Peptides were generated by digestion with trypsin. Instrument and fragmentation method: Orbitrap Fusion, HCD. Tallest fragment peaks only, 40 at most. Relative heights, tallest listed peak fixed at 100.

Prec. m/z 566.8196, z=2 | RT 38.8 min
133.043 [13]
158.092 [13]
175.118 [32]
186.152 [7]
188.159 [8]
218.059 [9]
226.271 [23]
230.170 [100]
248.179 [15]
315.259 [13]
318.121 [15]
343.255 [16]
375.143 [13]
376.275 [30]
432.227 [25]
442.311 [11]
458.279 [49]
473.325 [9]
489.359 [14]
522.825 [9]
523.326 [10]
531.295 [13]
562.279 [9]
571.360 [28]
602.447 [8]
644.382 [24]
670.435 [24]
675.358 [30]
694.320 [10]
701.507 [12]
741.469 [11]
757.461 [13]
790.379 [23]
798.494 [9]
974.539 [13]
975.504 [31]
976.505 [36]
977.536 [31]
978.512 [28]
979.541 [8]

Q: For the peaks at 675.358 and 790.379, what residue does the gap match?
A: Gap of 115.021 observed, consistent with residue mass 115.027 for aspartate (D).

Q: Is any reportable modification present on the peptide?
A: Yes, it has a TMT 6/10/11-plex tag on the N-terminus and carbamidomethylation on C7.

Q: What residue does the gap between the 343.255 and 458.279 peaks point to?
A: The step is 115.024; aspartate (D) has residue mass 115.027 and matches it.

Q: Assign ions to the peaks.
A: 175.118 = y1 +R | 562.279 = y5 | 675.358 = y6 +I | 790.379 = y7 +D | 343.255 = b1 +[+229.1629]-L | 458.279 = b2 +D | 571.360 = b3 +I | 670.435 = b4 +V | 741.469 = b5 +A | 798.494 = b6 +G | 158.092 = y1-NH3 | 318.121 = y2-NH3 | 375.143 = y3-NH3 | 315.259 = a1 | 133.043 = immonium C(cam) | 230.170 = tag ion

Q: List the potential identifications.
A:
  [+229.1629]-LDIVAGC[+57.0215]R | very high, 99%

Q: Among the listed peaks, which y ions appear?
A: y1, y5, y6 and y7.

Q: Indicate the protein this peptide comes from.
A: Biogenesis of lysosome-related organelles complex 1 subunit 3 (BLOC1S3, Q6QNY0), residues 174 to 181.